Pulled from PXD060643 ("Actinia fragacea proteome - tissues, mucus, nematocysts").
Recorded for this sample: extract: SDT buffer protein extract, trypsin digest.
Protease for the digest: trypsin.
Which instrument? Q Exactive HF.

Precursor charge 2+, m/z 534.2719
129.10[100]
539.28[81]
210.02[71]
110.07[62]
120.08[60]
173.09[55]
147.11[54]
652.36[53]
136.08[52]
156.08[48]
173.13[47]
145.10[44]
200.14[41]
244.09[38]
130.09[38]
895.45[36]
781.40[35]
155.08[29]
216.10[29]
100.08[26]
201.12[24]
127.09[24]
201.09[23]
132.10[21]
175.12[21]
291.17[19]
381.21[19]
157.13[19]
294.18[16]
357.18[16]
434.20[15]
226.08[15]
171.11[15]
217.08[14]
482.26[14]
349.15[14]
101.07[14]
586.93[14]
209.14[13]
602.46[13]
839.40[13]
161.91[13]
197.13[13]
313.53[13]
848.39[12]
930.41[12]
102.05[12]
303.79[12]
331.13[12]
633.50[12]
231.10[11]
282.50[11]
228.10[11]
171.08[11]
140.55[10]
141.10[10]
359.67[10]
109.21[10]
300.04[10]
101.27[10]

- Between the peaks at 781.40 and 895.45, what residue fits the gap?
  gap=114.05; residue=asparagine (N); residue mass=114.04

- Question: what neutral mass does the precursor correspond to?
  Using (m/z − 1.00728) × 2, the mass is 1066.529 Da.

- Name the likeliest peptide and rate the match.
  ATNELGTSFK
Match confidence: 0.99

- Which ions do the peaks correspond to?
  E immonium (102.05), F immonium (120.08), y1-18 (129.10), y1-17 (130.09), a2 (145.10), y1 (147.11), b2-18 (155.08), b2 (173.09), y2 (294.18), internal NEL (357.18), y3 (381.21), y4 (482.26), y5 (539.28), y6 (652.36), y7 (781.40), y8 (895.45)